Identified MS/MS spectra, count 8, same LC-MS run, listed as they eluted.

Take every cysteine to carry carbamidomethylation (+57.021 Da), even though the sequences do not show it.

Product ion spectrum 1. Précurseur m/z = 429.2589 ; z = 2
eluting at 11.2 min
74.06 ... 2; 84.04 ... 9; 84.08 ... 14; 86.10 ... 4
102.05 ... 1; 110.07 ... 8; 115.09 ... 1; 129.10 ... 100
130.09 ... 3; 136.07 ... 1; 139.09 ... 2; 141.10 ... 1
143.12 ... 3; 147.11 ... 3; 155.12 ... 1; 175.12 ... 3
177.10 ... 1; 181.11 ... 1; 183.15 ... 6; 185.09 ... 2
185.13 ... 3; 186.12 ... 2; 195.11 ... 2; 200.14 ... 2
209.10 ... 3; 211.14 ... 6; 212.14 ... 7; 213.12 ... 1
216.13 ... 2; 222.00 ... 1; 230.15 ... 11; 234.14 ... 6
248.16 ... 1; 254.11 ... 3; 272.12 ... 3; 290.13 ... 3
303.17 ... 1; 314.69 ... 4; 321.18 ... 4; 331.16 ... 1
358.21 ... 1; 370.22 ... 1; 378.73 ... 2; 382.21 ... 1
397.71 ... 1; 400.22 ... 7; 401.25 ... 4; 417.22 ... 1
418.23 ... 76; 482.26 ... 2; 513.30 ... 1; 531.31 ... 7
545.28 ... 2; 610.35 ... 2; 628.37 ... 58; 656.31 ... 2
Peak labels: a1 at 74.06; imm(K-NH3) at 84.08; imm(L/I) at 86.10; y1-H2O at 129.10; y1-NH3 at 130.09; y1 at 147.11; int PL-CO at 183.15; int PS at 185.09; int PL at 211.14; b2-H2O at 212.14; b2-NH3 at 213.12; y2-H2O at 216.13; b2 at 230.15; y2 at 234.14; int PSS-H2O at 254.11; int PSS at 272.12; y3-H2O at 303.17; y6++ at 314.69; y3 at 321.18; y7-NH3++ at 370.22; y7++ at 378.73; y4-H2O at 400.22; y4 at 418.23; int PLPSS at 482.26; y5-H2O at 513.30; y5 at 531.31; y6-H2O at 610.35; y6 at 628.37
ID: TKPLPSSK
Confidence: confident, 99%
Modified residues: none; Calculated mass: 856.5018 Da; Intensity explained: 84%; Order not fixed by the main ion series: none

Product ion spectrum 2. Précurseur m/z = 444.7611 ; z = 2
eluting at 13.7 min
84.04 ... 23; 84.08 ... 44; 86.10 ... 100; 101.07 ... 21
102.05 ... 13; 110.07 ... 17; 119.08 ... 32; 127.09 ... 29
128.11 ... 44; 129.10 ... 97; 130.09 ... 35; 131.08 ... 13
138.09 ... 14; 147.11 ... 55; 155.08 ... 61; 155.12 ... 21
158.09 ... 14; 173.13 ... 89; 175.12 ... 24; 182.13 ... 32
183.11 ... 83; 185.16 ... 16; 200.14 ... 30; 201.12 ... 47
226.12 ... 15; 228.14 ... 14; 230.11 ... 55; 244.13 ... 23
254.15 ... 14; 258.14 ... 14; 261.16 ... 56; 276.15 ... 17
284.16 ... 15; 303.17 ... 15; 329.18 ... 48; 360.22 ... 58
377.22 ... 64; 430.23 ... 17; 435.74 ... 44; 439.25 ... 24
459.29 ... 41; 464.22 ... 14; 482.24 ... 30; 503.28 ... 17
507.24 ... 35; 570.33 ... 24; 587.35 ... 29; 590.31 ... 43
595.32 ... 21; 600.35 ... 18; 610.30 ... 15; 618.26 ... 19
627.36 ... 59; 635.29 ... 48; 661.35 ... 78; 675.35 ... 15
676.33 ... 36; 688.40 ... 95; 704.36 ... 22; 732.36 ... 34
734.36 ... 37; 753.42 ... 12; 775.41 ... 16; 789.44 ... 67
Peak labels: imm(Q-NH3) at 84.04; imm(K-NH3) at 84.08; imm(Q) at 101.07; y1-H2O at 129.10; y1-NH3 at 130.09; y1 at 147.11; a2 at 173.13; b2-H2O at 183.11; b2 at 201.12; y2-NH3 at 244.13; y2 at 261.16; b3-H2O at 284.16; int TQV at 329.18; y3 at 360.22; b4 at 430.23; y4 at 459.29; y5 at 587.35; y6 at 688.40; y7 at 789.44
ID: VTTQVVNK
Confidence: confident, 99%
Modified residues: none; Calculated mass: 887.5076 Da; Intensity explained: 42%; Order not fixed by the main ion series: none

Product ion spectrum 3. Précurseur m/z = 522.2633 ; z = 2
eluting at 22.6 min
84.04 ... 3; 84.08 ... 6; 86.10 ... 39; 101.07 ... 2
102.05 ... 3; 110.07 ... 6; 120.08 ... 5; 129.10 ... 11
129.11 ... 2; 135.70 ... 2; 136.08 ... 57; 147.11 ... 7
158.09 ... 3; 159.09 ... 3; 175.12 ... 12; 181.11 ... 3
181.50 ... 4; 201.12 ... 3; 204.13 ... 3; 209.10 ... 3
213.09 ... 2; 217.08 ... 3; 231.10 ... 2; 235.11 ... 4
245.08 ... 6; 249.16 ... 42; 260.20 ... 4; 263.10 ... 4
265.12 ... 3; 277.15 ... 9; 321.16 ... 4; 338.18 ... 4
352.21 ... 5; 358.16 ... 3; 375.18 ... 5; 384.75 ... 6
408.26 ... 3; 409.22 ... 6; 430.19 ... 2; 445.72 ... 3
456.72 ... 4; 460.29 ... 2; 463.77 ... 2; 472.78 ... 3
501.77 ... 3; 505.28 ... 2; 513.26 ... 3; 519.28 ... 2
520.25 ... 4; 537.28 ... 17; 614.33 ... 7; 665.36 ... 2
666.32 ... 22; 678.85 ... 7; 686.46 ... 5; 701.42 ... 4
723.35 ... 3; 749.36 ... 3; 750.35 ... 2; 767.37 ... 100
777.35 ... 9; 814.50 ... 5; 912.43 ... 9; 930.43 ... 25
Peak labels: imm(E-H2O) at 84.04; imm(L/I) at 86.10; imm(Q) at 101.07; imm(E) at 102.05; imm(Y) at 136.08; y1-NH3 at 158.09; y1 at 175.12; int TE-H2O at 213.09; int TE at 231.10; int AY at 235.11; a2 at 249.16; int YT at 265.12; b2 at 277.15; y2-NH3 at 321.16; y2 at 338.18; y6-H2O++ at 375.18; y3 at 409.22; int TEQA at 430.19; y7-H2O++ at 456.72; precursor-H2O++ at 513.26; y4-NH3 at 520.25; y4 at 537.28; y5 at 666.32; y6-H2O at 749.36; y6-NH3 at 750.35; y6 at 767.37; y7-H2O at 912.43; y7 at 930.43
ID: LYTEQAYR
Confidence: confident, 99%
Modified residues: none; Calculated mass: 1042.5084 Da; Intensity explained: 72%; Order not fixed by the main ion series: none

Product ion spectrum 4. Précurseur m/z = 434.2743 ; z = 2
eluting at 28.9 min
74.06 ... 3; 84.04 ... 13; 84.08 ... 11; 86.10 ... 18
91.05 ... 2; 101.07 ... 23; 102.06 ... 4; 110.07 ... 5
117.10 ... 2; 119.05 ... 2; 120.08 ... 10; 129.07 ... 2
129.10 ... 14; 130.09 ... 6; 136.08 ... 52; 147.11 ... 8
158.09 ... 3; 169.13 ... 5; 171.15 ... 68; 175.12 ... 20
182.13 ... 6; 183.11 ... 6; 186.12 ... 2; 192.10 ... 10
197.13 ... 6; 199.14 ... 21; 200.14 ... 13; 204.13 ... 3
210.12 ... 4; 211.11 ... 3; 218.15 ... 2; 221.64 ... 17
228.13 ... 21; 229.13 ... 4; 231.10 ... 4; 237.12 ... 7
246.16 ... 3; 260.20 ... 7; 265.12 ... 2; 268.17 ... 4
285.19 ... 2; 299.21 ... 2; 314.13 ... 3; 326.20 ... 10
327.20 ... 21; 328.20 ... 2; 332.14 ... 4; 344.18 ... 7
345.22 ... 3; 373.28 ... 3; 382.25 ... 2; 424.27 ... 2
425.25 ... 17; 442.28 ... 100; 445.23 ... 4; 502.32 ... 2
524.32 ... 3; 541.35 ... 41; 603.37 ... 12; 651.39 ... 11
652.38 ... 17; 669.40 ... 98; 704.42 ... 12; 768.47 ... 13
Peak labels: imm(Q-NH3) at 84.04; imm(Q) at 101.07; y1-NH3 at 158.09; int VP-CO at 169.13; a2 at 171.15; y1 at 175.12; int VP at 197.13; b2 at 199.14; int VQ-CO at 200.14; y4++ at 221.64; int VQ at 228.13; y2-NH3 at 229.13; y2 at 246.16; int PVA at 268.17; a3 at 299.21; b3 at 327.20; y3-NH3 at 328.20; y3 at 345.22; y4-H2O at 424.27; y4-NH3 at 425.25; y4 at 442.28; y5-NH3 at 524.32; y5 at 541.35; y6-NH3 at 652.38; y6 at 669.40; y7 at 768.47
ID: VVQVPVAR
Confidence: confident, 99%
Modified residues: none; Calculated mass: 866.5338 Da; Intensity explained: 67%; Order not fixed by the main ion series: none

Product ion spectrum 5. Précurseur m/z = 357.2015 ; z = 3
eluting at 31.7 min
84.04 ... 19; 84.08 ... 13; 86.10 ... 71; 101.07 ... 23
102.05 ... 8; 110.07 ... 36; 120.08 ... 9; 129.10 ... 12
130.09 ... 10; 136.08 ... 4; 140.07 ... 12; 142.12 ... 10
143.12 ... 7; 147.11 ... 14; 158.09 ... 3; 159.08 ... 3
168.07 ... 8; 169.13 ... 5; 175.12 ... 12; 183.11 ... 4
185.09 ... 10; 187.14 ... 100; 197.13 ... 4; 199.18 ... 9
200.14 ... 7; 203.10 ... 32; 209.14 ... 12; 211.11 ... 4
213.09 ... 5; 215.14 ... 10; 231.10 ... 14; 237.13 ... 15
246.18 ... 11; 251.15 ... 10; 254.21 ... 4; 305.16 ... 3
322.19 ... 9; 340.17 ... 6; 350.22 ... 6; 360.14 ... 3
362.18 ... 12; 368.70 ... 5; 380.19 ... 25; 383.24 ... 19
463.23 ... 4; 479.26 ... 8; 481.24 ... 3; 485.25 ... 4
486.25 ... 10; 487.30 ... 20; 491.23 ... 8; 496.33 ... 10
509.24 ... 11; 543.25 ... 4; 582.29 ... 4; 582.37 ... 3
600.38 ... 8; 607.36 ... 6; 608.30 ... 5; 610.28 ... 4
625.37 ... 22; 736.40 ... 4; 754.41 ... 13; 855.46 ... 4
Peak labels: imm(E-H2O) at 84.04; imm(K-NH3) at 84.08; imm(L/I) at 86.10; imm(E) at 102.05; imm(H) at 110.07; y1-H2O at 129.10; y1-NH3 at 130.09; y1 at 147.11; a2 at 187.14; b2-H2O at 197.13; int TE-CO at 203.10; int HV-CO at 209.14; int TE-H2O at 213.09; b2 at 215.14; int TE at 231.10; int HV at 237.13; y2 at 246.18; int LH at 251.15; int LHV at 350.22; int TEE at 360.14; int ELH-H2O at 362.18; y6-H2O++ at 368.70; int ELH at 380.19; y3 at 383.24; int ELHV at 479.26; y4 at 496.33; int EELH at 509.24; y5-H2O at 607.36; y5 at 625.37; y6-H2O at 736.40; y6 at 754.41; y7 at 855.46
ID: TLTEELHVK
Confidence: confident, 99%
Modified residues: none; Calculated mass: 1068.5815 Da; Intensity explained: 70%; Order not fixed by the main ion series: T1-L2

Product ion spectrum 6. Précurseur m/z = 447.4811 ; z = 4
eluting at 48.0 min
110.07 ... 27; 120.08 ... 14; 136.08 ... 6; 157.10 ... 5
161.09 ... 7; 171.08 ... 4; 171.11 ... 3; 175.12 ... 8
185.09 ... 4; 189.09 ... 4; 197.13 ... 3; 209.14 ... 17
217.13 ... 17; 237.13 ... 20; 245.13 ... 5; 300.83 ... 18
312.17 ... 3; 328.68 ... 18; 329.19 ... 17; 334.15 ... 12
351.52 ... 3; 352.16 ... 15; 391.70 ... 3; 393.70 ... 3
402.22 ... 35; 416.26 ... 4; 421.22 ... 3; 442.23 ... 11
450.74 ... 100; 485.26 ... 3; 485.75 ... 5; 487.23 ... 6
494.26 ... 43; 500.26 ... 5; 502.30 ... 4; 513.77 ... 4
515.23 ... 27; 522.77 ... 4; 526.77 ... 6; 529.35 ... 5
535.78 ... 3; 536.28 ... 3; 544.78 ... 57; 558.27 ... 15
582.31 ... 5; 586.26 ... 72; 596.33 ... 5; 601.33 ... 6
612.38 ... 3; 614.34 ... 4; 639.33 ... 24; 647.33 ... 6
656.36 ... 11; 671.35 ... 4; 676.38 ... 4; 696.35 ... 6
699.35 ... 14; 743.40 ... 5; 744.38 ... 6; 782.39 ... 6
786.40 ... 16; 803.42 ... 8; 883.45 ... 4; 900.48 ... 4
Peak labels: imm(H) at 110.07; imm(F) at 120.08; imm(Y) at 136.08; int SP-CO at 157.10; int TS-CO at 161.09; int TS-H2O at 171.08; y1 at 175.12; int SP at 185.09; int TS at 189.09; a2 at 209.14; int PF-CO at 217.13; b2 at 237.13; int PF at 245.13; y9+++ at 300.83; y3-NH3 at 312.17; y7++ at 328.68; y3 at 329.19; b3-H2O at 334.15; b3 at 352.16; b7-H2O++ at 391.70; y8-NH3++ at 393.70; y8++ at 402.22; y9-NH3++ at 442.23; y9++ at 450.74; y10-H2O++ at 485.26; y10-NH3++ at 485.75; y10++ at 494.26; b4 at 515.23; y11-H2O++ at 535.78; y11-H2O++ iso1 at 536.28; y11++ at 544.78; a5 at 558.27; y6-NH3 at 582.31; b5 at 586.26; y12++ at 601.33; y7-NH3 at 639.33; y7 at 656.36; a6 at 671.35; b6 at 699.35; b7-H2O at 782.39; y8-NH3 at 786.40; y8 at 803.42; y9-NH3 at 883.45; y9 at 900.48
ID: HVDYAITSPFGGGRPGR
Confidence: confident, 99%
Modified residues: none; Calculated mass: 1785.8911 Da; Intensity explained: 89%; Order not fixed by the main ion series: H1-V2, G11-R14, P15-G16

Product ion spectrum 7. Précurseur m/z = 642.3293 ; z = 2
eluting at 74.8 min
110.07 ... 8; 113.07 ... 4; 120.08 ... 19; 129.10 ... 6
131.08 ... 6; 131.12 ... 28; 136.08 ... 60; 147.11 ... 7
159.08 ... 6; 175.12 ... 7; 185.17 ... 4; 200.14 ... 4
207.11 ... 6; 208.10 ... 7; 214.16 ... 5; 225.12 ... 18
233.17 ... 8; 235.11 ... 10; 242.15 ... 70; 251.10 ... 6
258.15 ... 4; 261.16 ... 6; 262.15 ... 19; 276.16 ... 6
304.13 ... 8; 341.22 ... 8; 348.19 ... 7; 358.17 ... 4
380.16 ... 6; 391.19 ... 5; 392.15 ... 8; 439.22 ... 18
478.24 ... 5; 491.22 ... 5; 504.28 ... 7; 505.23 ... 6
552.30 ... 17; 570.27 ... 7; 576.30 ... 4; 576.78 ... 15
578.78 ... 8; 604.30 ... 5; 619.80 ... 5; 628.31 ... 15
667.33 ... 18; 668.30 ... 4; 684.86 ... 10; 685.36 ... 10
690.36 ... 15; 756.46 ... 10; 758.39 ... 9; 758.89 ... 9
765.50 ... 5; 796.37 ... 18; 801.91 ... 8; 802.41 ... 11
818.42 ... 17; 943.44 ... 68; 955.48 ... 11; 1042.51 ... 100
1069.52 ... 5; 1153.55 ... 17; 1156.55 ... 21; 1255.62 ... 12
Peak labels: imm(F) at 120.08; y1-H2O at 129.10; imm(Y) at 136.08; y1 at 147.11; a2 at 214.16; b2-NH3 at 225.12; b2 at 242.15; y2-H2O at 258.15; y2 at 276.16; b3 at 341.22; int FED at 392.15; y3 at 439.22; int VFED at 491.22; int FEDL at 505.23; y4 at 552.30; y9-H2O++ at 576.78; y5 at 667.33; y6 at 796.37; y7 at 943.44; y8 at 1042.51; y9-NH3 at 1153.55
ID: LQVFEDLYEK
Confidence: confident, 99%
Modified residues: none; Calculated mass: 1282.6445 Da; Intensity explained: 57%; Order not fixed by the main ion series: L1-Q2
Likely interfering peptide: GTYSFIVSNHQWLESR, charge 3, m/z 641.98; its peaks: b2 at 159.08; y1 at 175.12; y2 at 262.15; y3 at 391.19; y4 at 504.28; y5 at 690.36; y6 at 818.42; y7 at 955.48; y8 at 1069.52; y9 at 1156.55; y10 at 1255.62

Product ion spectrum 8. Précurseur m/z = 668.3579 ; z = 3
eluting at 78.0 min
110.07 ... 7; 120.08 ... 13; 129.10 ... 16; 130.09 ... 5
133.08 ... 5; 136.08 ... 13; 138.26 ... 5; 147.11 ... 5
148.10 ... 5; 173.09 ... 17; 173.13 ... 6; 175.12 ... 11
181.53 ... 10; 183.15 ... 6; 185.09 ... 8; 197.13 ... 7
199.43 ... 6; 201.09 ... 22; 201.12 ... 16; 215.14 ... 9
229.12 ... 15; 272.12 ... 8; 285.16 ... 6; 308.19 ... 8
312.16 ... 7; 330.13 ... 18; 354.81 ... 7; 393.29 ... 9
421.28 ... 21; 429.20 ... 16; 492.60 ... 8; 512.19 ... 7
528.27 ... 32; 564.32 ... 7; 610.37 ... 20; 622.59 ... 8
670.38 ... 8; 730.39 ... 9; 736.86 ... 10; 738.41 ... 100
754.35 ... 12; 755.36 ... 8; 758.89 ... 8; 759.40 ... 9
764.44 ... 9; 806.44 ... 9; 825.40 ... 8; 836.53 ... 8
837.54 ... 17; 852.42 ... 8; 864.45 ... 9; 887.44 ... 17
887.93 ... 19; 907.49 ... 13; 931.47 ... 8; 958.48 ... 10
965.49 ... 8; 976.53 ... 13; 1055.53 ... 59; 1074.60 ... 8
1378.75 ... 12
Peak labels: a2 at 173.09; y1 at 175.12; b2 at 201.09; b3 at 330.13; int PPLL at 421.28; b4 at 429.20; b5 at 528.27; y13++ at 738.41; y8 at 958.48; y9 at 1055.53; y12 at 1378.75
ID: AEEVVPPLLPPGKWEGER
Confidence: probable, 90%
Modified residues: none; Calculated mass: 2002.0524 Da; Intensity explained: 40%; Order not fixed by the main ion series: A1-E2, P7-L9, P11-E17

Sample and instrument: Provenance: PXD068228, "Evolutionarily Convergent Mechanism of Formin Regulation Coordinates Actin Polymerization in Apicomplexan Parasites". Sampled organism(s): Toxoplasma gondii ME49. Conditions of this sample: strain: ME49; extract: in-gel tryptic digest. Proteins were proteolysed with trypsin. Data acquired on Orbitrap Eclipse.